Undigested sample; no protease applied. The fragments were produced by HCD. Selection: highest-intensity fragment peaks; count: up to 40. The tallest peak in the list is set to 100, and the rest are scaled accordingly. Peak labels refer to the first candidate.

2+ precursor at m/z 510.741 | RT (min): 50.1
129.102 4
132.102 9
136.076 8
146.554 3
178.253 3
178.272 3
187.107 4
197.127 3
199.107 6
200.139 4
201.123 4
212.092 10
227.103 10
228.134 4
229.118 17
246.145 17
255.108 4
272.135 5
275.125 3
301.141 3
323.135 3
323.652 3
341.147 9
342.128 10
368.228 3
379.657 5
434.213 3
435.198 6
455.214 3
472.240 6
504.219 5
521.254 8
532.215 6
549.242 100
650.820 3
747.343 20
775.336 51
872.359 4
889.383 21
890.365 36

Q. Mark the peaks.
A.
y1 +L 132.102
y2 +N 246.145
y4 +PE 472.240
b2 +DR 272.135
b3 +Y 435.198
b4 +N 549.242
b4^2+ 275.125
b5^2+ +P 323.652
b6 +E 775.336
b7 +N 889.383
y2-H2O 228.134
y2-NH3 229.118
y4-NH3 455.214
b2-NH3 255.108
b4-NH3 532.215
b6-NH3^2+ 379.657
b7-NH3 872.359
a6 747.343
internal PE-CO 199.107
internal PE 227.103
internal NPE-H2O 323.135
internal NPE 341.147
internal RYN 434.213
imm Y 136.076

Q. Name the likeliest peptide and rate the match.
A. DRYNPENL
Estimated probability: 0.99
Next best: n/a